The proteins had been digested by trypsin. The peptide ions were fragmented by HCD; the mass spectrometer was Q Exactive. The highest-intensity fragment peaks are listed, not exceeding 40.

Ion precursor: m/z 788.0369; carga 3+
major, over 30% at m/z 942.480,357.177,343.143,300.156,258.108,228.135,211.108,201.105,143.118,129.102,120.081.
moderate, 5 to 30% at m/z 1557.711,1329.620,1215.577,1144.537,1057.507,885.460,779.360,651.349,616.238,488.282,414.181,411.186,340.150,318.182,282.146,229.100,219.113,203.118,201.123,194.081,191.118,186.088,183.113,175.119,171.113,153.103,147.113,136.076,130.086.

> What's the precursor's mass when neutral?
Neutral mass = 3 × (m/z − 1.00728) = 2361.089 Da.

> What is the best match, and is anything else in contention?
VQEVAFMPMNASDGPHYGANVK (prob. 99%)

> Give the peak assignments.
120.081 is imm F | 129.102 is y(1)-H2O | 130.086 is y(1)-NH3 | 136.076 is imm Y | 143.118 is internal-VA-CO | 147.113 is y(1) | 171.113 is internal-VA | 186.088 is internal-NA | 191.118 is internal-AF-CO | 201.105 is internal-MP-CO | 211.108 is b(2)-NH3 | 219.113 is internal-AF | 228.135 is b(2) | 229.100 is internal-MP | 258.108 is internal-QE | 282.146 is internal-EVA-H2O | 300.156 is internal-EVA | 318.182 is internal-VAF | 340.150 is b(3)-NH3 | 343.143 is internal-PMN | 357.177 is b(3) | 414.181 is internal-PMNA | 488.282 is y(5) | 616.238 is internal-PMNASD | 651.349 is y(6) | 779.360 is y(15)^2 | 885.460 is y(8) | 942.480 is y(9) | 1057.507 is y(10) | 1144.537 is y(11) | 1215.577 is y(12) | 1329.620 is y(13) | 1557.711 is y(15)

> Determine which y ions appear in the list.
y1, y5, y6, y8, y9, y10, y11, y12, y13 and y15.

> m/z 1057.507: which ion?
That peak, m/z 1057.507, is y(10): the last 10 residues (DGPHYGANVK), charge 1+.

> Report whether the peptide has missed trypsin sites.
None were missed.